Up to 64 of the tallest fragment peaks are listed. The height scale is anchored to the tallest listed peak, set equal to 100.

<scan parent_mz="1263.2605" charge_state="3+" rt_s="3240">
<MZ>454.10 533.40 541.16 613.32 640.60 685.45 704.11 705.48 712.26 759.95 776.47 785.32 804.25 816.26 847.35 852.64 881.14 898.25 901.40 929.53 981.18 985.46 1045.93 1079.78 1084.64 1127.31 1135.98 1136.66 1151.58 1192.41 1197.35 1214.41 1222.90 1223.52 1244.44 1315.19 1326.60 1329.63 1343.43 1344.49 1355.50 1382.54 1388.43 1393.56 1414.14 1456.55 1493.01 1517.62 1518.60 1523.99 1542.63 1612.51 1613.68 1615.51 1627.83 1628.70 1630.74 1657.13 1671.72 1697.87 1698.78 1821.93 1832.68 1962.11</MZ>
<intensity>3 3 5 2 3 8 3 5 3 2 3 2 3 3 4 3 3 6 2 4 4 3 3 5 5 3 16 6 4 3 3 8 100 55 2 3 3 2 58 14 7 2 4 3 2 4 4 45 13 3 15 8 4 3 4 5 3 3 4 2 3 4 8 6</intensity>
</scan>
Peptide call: DGSSVEEVKAELVPEQEEAMLPVEESEAAGDGVETK
ID confidence: near certain
Modifications: none
Molecular formula: C158H255N39O66S
Bonds covered: 12 of 35
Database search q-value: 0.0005
Source protein: Nuclear autoantigenic sperm protein (Nasp, Q99MD9)
Species: Mus musculus
Ions assigned: 533.40 -> y5; 704.11 -> b7; 847.35 -> y9; 985.46 -> b10-NH3; 1045.93 -> y20^2; 1135.98 -> b21^2; 1192.41 -> y12; 1214.41 -> y23-H2O^2 or y23-NH3^2; 1222.90 -> y23^2; 1244.44 -> b12; 1326.60 -> b13-NH3; 1343.43 -> b13; 1344.49 -> b13 M+1; 1393.56 -> y26^2; 1517.62 -> y15; 1518.60 -> y15 M+1; 1542.63 -> y29^2 or b29^2; 1630.74 -> y16; 1671.72 -> y31^2; 1832.68 -> y18

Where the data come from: organism=Mus musculus. Recorded for this sample: run type: fraction series; material: testis; extract: phosphopeptides, SCX-IMAC enrichment; fraction: 8. Proteins were cut into peptides with trypsin. MS instrument: LTQ Orbitrap | fragmentation: CID. Fragment tolerance: 0.5 m/z.